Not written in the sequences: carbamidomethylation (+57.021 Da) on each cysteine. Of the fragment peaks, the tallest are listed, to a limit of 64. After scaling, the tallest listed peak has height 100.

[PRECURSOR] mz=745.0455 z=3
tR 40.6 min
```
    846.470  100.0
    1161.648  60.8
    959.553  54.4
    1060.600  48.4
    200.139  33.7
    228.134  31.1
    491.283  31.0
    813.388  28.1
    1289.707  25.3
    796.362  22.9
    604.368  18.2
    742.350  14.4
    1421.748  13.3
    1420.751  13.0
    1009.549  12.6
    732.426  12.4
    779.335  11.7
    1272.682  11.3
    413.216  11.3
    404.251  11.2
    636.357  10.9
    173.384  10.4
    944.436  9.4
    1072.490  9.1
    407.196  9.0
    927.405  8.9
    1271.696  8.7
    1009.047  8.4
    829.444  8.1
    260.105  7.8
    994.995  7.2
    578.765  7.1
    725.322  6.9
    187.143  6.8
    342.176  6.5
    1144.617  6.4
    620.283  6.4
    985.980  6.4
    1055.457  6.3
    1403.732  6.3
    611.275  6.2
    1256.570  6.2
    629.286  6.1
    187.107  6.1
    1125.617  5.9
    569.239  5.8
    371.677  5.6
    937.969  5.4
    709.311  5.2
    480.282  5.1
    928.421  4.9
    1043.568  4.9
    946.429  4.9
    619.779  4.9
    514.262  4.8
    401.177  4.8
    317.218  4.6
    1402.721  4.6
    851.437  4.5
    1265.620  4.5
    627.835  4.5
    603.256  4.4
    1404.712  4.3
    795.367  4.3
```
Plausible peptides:
- NLNATNNAMQTTINQLSSGLK: 99%
Intensity explained: 82% | Specificity: one end was not made by the enzyme | Residues whose order the peaks leave open: N1-L2, G19-K21
Ion assignments:
```
    846.470  100.0 <y8>
    1161.648  60.8 <y11>
    959.553  54.4 <y9>
    1060.600  48.4 <y10>
    200.139  33.7 <a2>
    228.134  31.1 <b2>
    491.283  31.0 <y5>
    813.388  28.1 <b8>
    1289.707  25.3 <y12>
    796.362  22.9 <b8-NH3>
    604.368  18.2 <y6>
    742.350  14.4 <b7>
    1421.748  13.3 <y13 13C>
    1420.751  13.0 <y13>
    1009.549  12.6 <?>
    732.426  12.4 <y7>
    779.335  11.7 <?>
    1272.682  11.3 <y12-NH3>
    413.216  11.3 <b4>
    404.251  11.2 <y4>
    636.357  10.9 <y12-H2O²⁺>
    173.384  10.4 <?>
    944.436  9.4 <b9>
    1072.490  9.1 <b10>
    407.196  9.0 <?>
    927.405  8.9 <b9-NH3>
    1271.696  8.7 <y12-H2O>
    1009.047  8.4 <?>
    829.444  8.1 <y8-NH3>
    260.105  7.8 <int. MQ>
    994.995  7.2 <y19-NH3²⁺>
    578.765  7.1 <?>
    725.322  6.9 <b7-NH3>
    187.143  6.8 <?>
    342.176  6.5 <b3>
    1144.617  6.4 <y11-NH3>
    620.283  6.4 <?>
    985.980  6.4 <?>
    1055.457  6.3 <b10-NH3>
    1403.732  6.3 <y13-NH3>
    611.275  6.2 <b6-NH3>
    1256.570  6.2 <b12-H2O>
    629.286  6.1 <?>
    187.107  6.1 <?>
    1125.617  5.9 <?>
    569.239  5.8 <?>
    371.677  5.6 <?>
    937.969  5.4 <y18-NH3²⁺>
    709.311  5.2 <?>
    480.282  5.1 <y9²⁺>
    928.421  4.9 <?>
    1043.568  4.9 <y10-NH3>
    946.429  4.9 <?>
    619.779  4.9 <?>
    514.262  4.8 <b5>
    401.177  4.8 <int. NATN>
    317.218  4.6 <y3>
    1402.721  4.6 <?>
    851.437  4.5 <y16-H2O²⁺>
    1265.620  4.5 <?>
    627.835  4.5 <?>
    603.256  4.4 <?>
    1404.712  4.3 <?>
    795.367  4.3 <?>
```

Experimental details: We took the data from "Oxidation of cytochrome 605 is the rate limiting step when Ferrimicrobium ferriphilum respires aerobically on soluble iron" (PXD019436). organism=Ferrimicrobium acidiphilum DSM 19497. Sample details: strain: DSM 19497; material: cells. Proteolysis: trypsin. Fragment spectra were generated by HCD and measured on Orbitrap Fusion.